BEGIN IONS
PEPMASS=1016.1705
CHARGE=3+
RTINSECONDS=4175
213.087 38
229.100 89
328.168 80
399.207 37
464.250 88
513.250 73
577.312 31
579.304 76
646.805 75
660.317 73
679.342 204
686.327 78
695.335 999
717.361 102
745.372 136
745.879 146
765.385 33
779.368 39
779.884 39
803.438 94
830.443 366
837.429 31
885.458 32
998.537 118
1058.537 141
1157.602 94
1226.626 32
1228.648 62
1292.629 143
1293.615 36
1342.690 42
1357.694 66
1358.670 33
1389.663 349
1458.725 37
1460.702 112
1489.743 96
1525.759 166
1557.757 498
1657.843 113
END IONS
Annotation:
- y4, 577.312
- y6, 765.385
- y11, 1292.629
- y11(2+), 646.805
- y12, 1389.663
- y12(2+), 695.335
- y13, 1460.702
- y14, 1557.757
- y14(2+), 779.368
- b7, 717.361
- b8, 830.443
- b9(2+), 464.250
- b10, 1058.537
- b11, 1157.602
- b11(2+), 579.304
- b12, 1228.648
- b13, 1342.690
- b14, 1489.743
- b14(2+), 745.372
- b16, 1657.843
- y12-H2O(2+), 686.327
- int PM, 229.100
- int PMV, 328.168
- int PMVA, 399.207
- int PMVAN, 513.250
- int PMVANF, 660.317
- b14(2+) 13C, 745.879
Proposed peptide: KGMDTLALPMVANFPAPPTEEASTAIW[Dioxidation]R
Match confidence: 35%

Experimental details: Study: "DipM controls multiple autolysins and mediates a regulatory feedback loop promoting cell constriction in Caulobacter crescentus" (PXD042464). This one is from Caulobacter vibrioides. Sample details: strain: NA1000 derivative; material: cells; extract: anti-FLAG co-immunoprecipitation after formaldehyde crosslinking. Digested with trypsin. Data were collected with HCD fragmentation on Q Exactive Plus.